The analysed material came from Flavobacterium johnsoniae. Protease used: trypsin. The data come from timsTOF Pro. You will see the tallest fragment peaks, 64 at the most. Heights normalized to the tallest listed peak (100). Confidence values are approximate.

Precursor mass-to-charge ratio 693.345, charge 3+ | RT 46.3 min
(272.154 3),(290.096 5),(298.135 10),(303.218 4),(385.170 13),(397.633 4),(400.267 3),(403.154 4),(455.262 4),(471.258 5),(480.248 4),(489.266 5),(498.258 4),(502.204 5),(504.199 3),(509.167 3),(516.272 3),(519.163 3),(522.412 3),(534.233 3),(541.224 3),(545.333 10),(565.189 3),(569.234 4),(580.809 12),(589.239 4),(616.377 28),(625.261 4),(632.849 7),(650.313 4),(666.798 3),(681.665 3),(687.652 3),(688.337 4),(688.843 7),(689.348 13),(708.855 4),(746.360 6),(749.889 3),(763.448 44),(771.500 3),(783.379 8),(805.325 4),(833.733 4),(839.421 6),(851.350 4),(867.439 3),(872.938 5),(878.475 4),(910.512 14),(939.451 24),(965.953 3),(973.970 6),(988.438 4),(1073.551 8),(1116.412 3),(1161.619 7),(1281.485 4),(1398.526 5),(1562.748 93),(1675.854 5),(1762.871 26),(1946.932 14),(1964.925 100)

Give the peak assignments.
{"y2 +KR": 303.218, "y4 +EI": 545.333, "y5 +A": 616.377, "y6 +F": 763.448, "y7 +F": 910.512, "y9 2+ +SY": 580.809, "y11 2+ +SE": 688.843, "y12 2+ +D": 746.360, "y13 +A": 1562.748, "y14 +L": 1675.854, "y15 +S": 1762.871, "y16 2+ +D": 939.451, "y17 +S": 1964.925, "b5": 516.272, "y15-H2O 2+": 872.938, "y17-H2O": 1946.932, "y17-H2O 2+": 973.970, "b3-H2O": 298.135, "b4-H2O": 385.170, "b5-H2O": 498.258, "int SDS": 290.096}

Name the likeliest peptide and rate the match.
1. LSDSLADSESYFFAEIKR: 99%

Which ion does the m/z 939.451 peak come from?
That's y16 2+ at m/z 939.451, in other words the last 16 residues (DSLADSESYFFAEIKR), charge 2+.

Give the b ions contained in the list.
b5.

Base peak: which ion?
The peak at m/z 1964.925 is the ion y17, which here means the last 17 residues (SDSLADSESYFFAEIKR), charge 1+.

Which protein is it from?
MutS domain V (SAMN05444388_12131, A0A1M5VZC1), residues 466 to 483 (not unique: other genes encoding it, 1).